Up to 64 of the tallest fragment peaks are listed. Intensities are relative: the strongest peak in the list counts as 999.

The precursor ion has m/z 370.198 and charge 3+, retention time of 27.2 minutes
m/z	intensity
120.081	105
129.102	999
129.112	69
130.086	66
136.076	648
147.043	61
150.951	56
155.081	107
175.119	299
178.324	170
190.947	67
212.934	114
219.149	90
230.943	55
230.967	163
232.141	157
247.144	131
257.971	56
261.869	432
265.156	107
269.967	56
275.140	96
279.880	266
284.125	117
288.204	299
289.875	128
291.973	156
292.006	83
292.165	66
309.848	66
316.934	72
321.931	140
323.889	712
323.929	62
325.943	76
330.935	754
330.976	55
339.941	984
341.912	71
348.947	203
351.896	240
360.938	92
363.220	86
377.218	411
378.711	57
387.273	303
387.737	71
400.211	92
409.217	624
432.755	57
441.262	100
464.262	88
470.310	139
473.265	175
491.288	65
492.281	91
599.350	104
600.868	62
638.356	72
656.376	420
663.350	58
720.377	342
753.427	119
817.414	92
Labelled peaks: imm(R) 129.11, imm(Y) 136.08, y1 175.12, b2-NH3 275.14, int(PGE) 284.13, y2 288.20, b2 292.17, y7-CH4SO 2+ 377.22, y3 387.27, y7-H2O 2+ 400.21, y7 2+ 409.22, y8-CH4SO 2+ 441.26, y8-H2O 2+ 464.26, y4-CH4SO 470.31, y8 2+ 473.27, y5-CH4SO 599.35, y6-CH4SO 656.38, y5 663.35, y6 720.38, y7-CH4SO 753.43
Top hit: YKPGEM[+15.9949]VLR 99%
Mods: oxidation on M6; Chemical formula: C49H81N13O14S; Theoretical neutral mass: 1107.5747 Da; Explained intensity: 37%; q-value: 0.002; Precursor neutral mass: 1107.572 Da

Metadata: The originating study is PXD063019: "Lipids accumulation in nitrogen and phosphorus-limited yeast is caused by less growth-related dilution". Species in the dataset: Yarrowia lipolytica and Rhodotorula toruloides. Sample details: strain: IFO0880; material: cells; method: label-free data-dependent acquisition, Orbitrap Fusion Lumos. Cleavage enzyme: trypsin. Fragmentation method: HCD.